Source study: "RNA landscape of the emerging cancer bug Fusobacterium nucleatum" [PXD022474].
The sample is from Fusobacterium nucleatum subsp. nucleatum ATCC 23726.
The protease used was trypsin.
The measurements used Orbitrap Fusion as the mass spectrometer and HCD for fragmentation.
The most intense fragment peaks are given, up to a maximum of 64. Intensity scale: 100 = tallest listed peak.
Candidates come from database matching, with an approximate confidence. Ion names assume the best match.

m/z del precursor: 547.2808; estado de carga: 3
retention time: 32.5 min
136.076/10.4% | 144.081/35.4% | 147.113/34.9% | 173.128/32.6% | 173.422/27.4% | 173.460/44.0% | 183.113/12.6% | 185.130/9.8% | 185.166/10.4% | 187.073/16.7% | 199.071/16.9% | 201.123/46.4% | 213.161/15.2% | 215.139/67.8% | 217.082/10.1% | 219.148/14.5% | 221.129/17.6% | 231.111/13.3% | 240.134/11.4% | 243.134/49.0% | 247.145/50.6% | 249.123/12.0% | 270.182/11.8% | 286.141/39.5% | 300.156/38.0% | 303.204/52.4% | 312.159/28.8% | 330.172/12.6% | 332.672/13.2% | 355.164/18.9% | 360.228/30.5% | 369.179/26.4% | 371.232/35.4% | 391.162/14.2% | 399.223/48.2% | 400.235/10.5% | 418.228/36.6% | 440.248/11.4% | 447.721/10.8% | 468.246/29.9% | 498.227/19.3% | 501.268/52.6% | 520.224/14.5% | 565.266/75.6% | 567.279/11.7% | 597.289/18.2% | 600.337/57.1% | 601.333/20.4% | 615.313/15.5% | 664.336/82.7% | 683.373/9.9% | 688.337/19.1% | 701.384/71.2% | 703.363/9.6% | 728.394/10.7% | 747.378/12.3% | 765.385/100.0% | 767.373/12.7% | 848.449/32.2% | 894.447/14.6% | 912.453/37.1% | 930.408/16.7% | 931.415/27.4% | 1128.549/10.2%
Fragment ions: 147.11 [y1], 303.20 [y3], 418.23 [y4], 565.27 [y5], 664.34 [y6], 332.67 [y6^2], 765.39 [y7], 912.45 [y8], 243.13 [b2], 300.16 [b3], 399.22 [b4], 501.27 [y5-CH4SO], 600.34 [y6-CH4SO], 701.38 [y7-CH4SO], 747.38 [y7-H2O], 848.45 [y8-CH4SO], 894.45 [y8-H2O], 447.72 [y8-H2O^2], 215.14 [a2], 371.23 [a4], 270.18 [int(GVL)], 286.14 [int(EGV)]
Top hit: IEGVLSEFTVM(ox)DGVK
Match confidence: confident
Molecular formula: C72H118N16O25S | Error: +1.9 ppm | Bonds covered: 10 of 14 | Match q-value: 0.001 | Residues the ladder does not order: I1-E2, L5-E7, G13-V14